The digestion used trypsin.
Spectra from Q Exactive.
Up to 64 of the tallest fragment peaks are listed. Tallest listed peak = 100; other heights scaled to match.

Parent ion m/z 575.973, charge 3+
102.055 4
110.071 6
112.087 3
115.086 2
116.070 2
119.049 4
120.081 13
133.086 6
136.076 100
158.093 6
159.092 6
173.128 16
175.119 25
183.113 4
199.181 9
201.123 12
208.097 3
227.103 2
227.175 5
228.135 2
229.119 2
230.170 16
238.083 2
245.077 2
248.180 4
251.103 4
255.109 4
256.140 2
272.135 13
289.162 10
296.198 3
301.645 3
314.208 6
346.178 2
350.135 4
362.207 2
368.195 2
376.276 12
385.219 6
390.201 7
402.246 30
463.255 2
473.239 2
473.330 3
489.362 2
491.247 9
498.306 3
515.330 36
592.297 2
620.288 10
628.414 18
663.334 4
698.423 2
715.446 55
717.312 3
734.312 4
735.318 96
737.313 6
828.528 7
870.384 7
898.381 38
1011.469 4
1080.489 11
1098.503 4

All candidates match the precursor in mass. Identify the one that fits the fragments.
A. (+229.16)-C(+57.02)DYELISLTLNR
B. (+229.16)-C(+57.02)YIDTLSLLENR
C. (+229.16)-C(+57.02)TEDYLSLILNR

C

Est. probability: 99%
Labelled peaks: y1 (175.119), y2 (289.162), y3 (402.246), y4 (515.330), y5 (628.414), y6 (715.446), y7 (828.528), b1 (390.201), b2 (491.247), b3 (620.288), b4 (735.318), b5 (898.381), b6 (1011.469), b7 (1098.503), y1-NH3 (158.093), y2-NH3 (272.135), y3-NH3 (385.219), y4-NH3 (498.306), y6-NH3 (698.423), b2-H2O (473.239), b4-H2O (717.312), b7-H2O (1080.489), a1 (362.207), a2 (463.255), a3 (592.297), a5 (870.384), internal LS-CO (173.128), internal LS-H2O (183.113), internal LI-CO (199.181), internal LS (201.123), internal LI (227.175), internal LN (228.135), internal ED (245.077), internal LSL-H2O (296.198), internal LSL (314.208), imm. E (102.055), imm. R-NH3 (112.087), imm. Y (136.076), whole tag (230.170)